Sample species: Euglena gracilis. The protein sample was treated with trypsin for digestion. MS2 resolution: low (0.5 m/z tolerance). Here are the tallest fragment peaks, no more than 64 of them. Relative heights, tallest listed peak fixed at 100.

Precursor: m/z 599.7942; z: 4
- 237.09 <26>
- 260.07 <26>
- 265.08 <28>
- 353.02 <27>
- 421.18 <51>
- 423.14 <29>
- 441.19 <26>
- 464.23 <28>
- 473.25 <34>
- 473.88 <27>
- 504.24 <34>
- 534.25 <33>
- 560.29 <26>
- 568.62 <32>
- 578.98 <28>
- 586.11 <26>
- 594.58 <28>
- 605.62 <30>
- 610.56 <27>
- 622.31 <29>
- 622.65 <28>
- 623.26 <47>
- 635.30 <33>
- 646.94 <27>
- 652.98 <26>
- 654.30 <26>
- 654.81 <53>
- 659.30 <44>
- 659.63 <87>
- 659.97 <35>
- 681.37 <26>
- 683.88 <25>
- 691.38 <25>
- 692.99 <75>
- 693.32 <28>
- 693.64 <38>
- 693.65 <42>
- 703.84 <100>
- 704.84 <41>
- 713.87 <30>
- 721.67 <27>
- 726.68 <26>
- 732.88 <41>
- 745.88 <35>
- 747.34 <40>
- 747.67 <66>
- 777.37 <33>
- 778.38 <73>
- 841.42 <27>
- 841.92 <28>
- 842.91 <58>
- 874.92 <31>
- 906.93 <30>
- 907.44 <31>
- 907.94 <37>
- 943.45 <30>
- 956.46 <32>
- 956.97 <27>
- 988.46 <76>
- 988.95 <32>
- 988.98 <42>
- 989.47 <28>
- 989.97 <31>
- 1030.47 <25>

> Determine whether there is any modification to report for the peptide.
Yes. Modification entry: oxidation on M18.

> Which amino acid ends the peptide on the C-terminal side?
The residue is arginine (R).

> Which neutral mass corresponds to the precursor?
2395.148 Da, obtained as 4 × (m/z − 1.00728).

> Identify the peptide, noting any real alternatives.
GVYTYMQFVWNKKQSDVM(+15.99)R
Certainty: high, 99%

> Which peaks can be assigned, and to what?
623.26 y5, 654.81 y10 2+, 703.84 y11 2+, 777.37 y12 2+, 841.92 y13 2+, 907.44 y14 2+, 693.32 y16 3+, 747.67 y17 3+, 421.18 y3 or b4, 659.30 y15 3+ or b16 3+, 988.46 y15 2+ or b16 2+

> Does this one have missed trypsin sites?
Yes; the enzyme missed 2, after K12 and K13.

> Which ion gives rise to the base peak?
That's y11 2+ at m/z 703.84, in other words the last 11 residues (VWNKKQSDVMR), charge 2+.